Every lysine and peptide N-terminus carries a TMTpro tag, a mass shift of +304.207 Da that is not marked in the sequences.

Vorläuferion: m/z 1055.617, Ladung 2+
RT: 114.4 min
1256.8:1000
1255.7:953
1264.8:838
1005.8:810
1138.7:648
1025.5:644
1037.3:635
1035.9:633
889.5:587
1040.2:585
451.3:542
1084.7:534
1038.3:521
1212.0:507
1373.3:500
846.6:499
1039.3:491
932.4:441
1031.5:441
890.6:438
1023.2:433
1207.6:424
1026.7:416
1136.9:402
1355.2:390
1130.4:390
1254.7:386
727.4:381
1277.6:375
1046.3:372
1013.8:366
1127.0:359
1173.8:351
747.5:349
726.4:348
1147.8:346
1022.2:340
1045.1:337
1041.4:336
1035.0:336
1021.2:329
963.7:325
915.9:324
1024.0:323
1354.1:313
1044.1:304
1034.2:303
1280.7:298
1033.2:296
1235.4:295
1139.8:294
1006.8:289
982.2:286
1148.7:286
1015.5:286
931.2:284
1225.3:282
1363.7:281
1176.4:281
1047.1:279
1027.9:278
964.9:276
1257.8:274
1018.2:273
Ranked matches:
* ELSLVGPFPGLNMK (90%)
Theoretical neutral mass: 2109.2153 Da
Matched intensity: 15%
Cleavages seen: 5 of 13
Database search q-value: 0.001
From protein: Probable serine carboxypeptidase CPVL (CPVL, Q9H3G5)
Location: 59-72
Stretches of unproven order: E1-L4, P7-F8, P9-M13
Assignments: 451.3: y1; 963.7: y6; 1207.6: y8; 1264.8: y9; 1363.7: y10; 747.5: b4; 846.6: b5; 1147.8: b8; 1148.7: b8 isotope

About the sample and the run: The sample under study is from Homo sapiens. Experimental condition: strain: HEK293T; material: cultured cells; extract: AHA-labelled newly synthesized proteins, streptavidin enrichment. The peptides result from digestion with trypsin. Instrument: Orbitrap Fusion Lumos, CID. Fragment tolerance: 0.5 m/z.